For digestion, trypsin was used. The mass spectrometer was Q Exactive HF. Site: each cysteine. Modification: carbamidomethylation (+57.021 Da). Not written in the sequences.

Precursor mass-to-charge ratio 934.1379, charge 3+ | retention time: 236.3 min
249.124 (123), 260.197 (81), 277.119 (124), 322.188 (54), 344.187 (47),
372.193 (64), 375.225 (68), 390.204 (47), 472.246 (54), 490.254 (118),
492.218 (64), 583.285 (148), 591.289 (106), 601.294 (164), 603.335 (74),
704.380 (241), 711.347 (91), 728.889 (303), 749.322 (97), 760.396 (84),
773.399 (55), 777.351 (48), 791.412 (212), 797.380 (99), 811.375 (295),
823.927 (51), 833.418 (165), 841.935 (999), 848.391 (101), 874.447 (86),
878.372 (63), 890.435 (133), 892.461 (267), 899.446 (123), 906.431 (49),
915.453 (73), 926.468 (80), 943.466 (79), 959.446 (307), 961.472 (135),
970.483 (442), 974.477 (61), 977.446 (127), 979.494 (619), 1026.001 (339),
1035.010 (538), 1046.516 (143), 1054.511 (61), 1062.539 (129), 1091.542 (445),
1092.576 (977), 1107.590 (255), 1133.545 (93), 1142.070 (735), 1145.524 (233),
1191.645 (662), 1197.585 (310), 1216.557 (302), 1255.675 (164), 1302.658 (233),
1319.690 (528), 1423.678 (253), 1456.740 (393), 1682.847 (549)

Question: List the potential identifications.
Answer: EFLQTLEAADPEHQVLSTSTLDDLK
Conf.: confident

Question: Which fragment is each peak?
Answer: y15^2+ 841.94 | y10 1092.58 | y21^2+ 1142.07 | y11 1191.65 | y9 979.49 | y15 1682.85 | y19^2+ 1035.01 | y12 1319.69 | y20^2+ 1091.54 | y18^2+ 970.48 | y13 1456.74 | y19-H2O^2+ 1026.00 | b11-H2O 1197.59 | y13^2+ 728.89 | y8 892.46 | y6 704.38 | y12-NH3 1302.66 | y7 791.41 | y15-NH3^2+ 833.42 | b5-H2O 601.29 | y9-H2O 961.47 | y16-H2O^2+ 890.44 | b2 277.12 | y16^2+ 899.45 | a2 249.12 | y4 490.25 | internal PEHQV 591.29 | y21-NH3^2+ 1133.55 | y8-H2O 874.45 | y2 260.20 | y5 603.34 | b8-NH3 915.45 | y3 375.23 | b3-H2O 372.19 | internal PEHQ 492.22 | y7-H2O 773.40 | y4-H2O 472.25 | y6-NH3^2+ 344.19 | b3 390.20

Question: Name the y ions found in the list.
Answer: y2, y3, y4, y5, y6, y7, y8, y9, y10, y11, y12, y13, y15, y16, y18, y19, y20 and y21.

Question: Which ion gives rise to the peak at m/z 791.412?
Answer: The peak at m/z 791.412 comes from y7, that is, the last 7 residues (STLDDLK), charge 1+.

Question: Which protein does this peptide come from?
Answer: MIF4G domain-containing protein (BN1205_016290, B9Q5H6, Toxoplasma gondii), residues 2641 to 2665.

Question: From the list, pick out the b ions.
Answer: b2 and b3.